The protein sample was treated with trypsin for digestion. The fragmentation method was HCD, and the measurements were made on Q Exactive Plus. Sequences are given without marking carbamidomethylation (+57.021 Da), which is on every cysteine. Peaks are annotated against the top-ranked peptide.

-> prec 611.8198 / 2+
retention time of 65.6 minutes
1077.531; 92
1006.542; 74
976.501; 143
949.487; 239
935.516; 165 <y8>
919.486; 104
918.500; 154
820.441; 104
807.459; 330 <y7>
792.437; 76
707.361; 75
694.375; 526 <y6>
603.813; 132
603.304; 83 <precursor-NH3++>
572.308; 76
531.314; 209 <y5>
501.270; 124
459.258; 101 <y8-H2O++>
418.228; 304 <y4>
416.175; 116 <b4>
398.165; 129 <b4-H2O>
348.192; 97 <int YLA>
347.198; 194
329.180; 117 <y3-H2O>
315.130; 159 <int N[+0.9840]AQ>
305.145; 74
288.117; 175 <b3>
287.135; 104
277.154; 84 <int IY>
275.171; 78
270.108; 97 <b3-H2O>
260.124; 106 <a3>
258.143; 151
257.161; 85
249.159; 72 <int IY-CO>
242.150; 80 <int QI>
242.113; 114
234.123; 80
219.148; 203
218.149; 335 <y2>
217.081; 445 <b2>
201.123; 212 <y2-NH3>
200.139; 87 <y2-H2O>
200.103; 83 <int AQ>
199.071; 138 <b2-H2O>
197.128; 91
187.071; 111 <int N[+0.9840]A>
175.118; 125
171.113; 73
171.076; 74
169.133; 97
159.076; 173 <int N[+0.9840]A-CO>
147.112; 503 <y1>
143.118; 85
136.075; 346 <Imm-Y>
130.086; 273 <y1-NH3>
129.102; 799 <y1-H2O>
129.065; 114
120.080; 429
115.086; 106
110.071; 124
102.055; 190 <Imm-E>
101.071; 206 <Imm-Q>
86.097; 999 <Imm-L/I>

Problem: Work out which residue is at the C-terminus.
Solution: It is lysine (K).

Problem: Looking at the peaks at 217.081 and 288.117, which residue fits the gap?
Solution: The spacing of 71.036 matches alanine (A), whose residue mass is 71.037.

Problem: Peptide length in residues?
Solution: It contains 11 residues.

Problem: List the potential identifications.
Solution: TN[+0.9840]AQIYLAEAK
How sure: 0.99
Competing matches: none in contention

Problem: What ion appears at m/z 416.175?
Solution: The ion b4 accounts for m/z 416.175: the first 4 residues (TNAQ), charge 1+.

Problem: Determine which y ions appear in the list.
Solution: y1, y2, y4, y5, y6, y7 and y8.